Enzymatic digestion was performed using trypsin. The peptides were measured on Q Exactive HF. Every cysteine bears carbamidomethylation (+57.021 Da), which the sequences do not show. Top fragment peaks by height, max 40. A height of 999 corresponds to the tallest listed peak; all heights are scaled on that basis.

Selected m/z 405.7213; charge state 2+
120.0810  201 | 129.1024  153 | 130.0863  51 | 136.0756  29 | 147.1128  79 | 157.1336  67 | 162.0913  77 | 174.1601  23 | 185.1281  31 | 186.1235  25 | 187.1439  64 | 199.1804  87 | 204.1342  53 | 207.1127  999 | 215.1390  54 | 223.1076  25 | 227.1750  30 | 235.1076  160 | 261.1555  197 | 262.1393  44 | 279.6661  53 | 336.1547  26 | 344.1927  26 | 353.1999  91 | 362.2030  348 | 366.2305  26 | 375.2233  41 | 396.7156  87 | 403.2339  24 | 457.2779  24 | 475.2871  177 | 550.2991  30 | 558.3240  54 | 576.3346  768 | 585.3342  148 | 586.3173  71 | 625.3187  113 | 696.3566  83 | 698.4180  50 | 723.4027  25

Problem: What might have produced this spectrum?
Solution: SFTLTGGK (99%)

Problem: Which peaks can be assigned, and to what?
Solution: 120.0810 -> imm. F | 129.1024 -> y1-H2O+ | 130.0863 -> y1-NH3+ | 147.1128 -> y1+ | 186.1235 -> y2-H2O+ | 187.1439 -> int TL-CO | 204.1342 -> y2+ | 207.1127 -> a2+ | 215.1390 -> int TL | 235.1076 -> b2+ | 261.1555 -> y3+ | 279.6661 -> y6-H2O++ | 336.1547 -> b3+ | 344.1927 -> y4-H2O+ | 353.1999 -> y7-H2O++ | 362.2030 -> y4+ | 396.7156 -> precursor-H2O++ | 457.2779 -> y5-H2O+ | 475.2871 -> y5+ | 558.3240 -> y6-H2O+ | 576.3346 -> y6+ | 723.4027 -> y7+